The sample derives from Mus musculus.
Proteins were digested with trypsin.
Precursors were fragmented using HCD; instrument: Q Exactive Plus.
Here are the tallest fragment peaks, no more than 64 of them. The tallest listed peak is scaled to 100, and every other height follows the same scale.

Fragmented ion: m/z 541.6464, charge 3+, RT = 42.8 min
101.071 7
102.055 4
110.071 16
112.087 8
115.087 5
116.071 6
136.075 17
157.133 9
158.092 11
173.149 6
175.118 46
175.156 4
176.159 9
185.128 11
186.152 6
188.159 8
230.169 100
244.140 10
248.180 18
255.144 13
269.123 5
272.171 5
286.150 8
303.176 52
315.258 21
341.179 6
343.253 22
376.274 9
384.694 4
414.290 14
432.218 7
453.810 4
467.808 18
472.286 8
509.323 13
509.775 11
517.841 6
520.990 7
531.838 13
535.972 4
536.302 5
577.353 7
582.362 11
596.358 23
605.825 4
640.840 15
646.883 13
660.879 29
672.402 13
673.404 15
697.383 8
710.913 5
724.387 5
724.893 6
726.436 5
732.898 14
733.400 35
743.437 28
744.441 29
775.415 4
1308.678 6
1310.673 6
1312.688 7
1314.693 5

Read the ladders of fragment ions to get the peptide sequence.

The precursor m/z of 541.6464 at charge 3+ translates to a neutral mass of 1621.917 Da.

For the y series, read from the C-terminus and start from water plus a proton (19.018):
y1 175.118: +156.100 = R
y2 303.176: +128.058 = Q
y3 432.218: +129.042 = E
From the last y ion to the whole peptide (MH+): 1190.71 = an unread stretch

b series, read from the N-terminus, beginning at a proton (1.007):
b1 343.253: +342.246 = L/I with the terminal +229.16
b2 414.290: +71.037 = A
b3 577.353: +163.063 = Y

Between the cleavages of b 577.353 and y 432.218, by the precursor mass: 614.36 = an unread stretch

Result: [TMT6plex]-LAY<614.36>EQR, incomplete where a mass is shown. L is written for L/I.

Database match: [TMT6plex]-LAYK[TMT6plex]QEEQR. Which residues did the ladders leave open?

614.36 Da is K[TMT6plex]QE, whose residues add up to 614.359.
The whole peptide comes to 1621.919 Da, against 1621.917 measured.

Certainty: 99%
Ions assigned:
175.12 → y1
303.18 → y2
432.22 → y3
640.84 → y8++
343.25 → b1
414.29 → b2
577.35 → b3
467.81 → b4++
531.84 → b5++
596.36 → b6++
660.88 → b7++
158.09 → y1-NH3
286.15 → y2-NH3
315.26 → a1
535.97 → parent-NH3+++
101.07 → immonium Q
102.06 → immonium E
112.09 → immonium R-NH3
136.08 → immonium Y
230.17 → intact tag
536.30 → parent-NH3+++ 13C